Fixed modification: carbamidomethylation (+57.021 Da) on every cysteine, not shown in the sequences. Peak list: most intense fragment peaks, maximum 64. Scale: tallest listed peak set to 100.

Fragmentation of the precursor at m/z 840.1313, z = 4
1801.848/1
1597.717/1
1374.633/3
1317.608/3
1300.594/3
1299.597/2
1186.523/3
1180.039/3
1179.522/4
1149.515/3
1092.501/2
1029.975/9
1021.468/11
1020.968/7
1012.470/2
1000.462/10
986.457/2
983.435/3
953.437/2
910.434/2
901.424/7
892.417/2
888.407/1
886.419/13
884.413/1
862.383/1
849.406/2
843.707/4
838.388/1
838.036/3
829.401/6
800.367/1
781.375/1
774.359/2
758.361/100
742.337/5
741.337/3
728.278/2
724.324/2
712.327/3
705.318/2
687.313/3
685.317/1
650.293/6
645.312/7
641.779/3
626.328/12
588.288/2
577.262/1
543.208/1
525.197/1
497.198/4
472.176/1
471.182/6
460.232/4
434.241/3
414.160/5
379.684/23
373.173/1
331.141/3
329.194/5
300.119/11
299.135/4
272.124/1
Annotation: none made
Best candidate: not identified
Neutral mass: 3356.496 Da

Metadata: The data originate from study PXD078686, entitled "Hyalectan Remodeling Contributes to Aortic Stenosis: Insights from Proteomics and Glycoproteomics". Derived from Homo sapiens. Peptides were produced with trypsin as the protease. Mass spectrometer Q Exactive HF, fragmentation HCD.